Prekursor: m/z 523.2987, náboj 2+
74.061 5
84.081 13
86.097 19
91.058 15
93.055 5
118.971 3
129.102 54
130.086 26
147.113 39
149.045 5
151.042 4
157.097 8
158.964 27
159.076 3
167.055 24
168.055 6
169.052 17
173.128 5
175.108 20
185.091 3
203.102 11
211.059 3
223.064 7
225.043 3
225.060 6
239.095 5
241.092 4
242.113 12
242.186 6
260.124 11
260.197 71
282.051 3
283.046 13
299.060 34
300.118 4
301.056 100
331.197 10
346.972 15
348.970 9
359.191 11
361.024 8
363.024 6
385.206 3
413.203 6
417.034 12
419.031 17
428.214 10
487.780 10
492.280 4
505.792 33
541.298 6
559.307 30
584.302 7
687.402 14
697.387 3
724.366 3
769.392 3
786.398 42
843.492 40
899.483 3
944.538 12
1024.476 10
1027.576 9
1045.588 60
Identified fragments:
  147.113 y1 +K
  260.197 y2 +I
  559.307 y5 +PSD
  687.402 y6 +K
  843.492 y8 +GV
  944.538 y9 +T
  203.102 b2 +TT
  260.124 b3 +G
  359.191 b4 +V
  786.398 b8
  899.483 b9 +I
  129.102 y1-18
  130.086 y1-17
  242.186 y2-18
  541.298 y5-18
  185.091 b2-18
  242.113 b3-18
  74.061 a1
  175.108 a2
  331.197 a4
  1045.588 precursor
  300.118 PSD internal
  413.203 PSDI internal
  428.214 KPSD internal
  84.081 imm K-17
  86.097 imm L/I
Peptide call: TTGVKPSDIK
Confidence in the match: secure, 99%
PTMs: none; Chemical formula: C45H80N12O16; Monoisotopic mass: 1044.5815 Da; Explained intensity: 54%; Bonds covered: 7 of 9; Taxon: Nitrososphaera viennensis; Order not shown by the fragments: P6-D8

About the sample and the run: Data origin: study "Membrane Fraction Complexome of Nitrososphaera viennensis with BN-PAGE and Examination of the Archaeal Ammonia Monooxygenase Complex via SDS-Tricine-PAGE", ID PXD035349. The sample under study is from Nitrososphaera viennensis EN76. Conditions of this sample: strain: EN76; material: membrane fraction; medium: freshwater medium with ammonium chloride and pyruvate; setting: continuous bioreactor culture; extract: n-dodecyl-beta-D-maltoside solubilised membrane proteins, gel bands. The protease here was trypsin. What were the spectra measured on? Q Exactive HF. Fragment peaks have been charge-reduced to 1+ wherever their charge could be determined.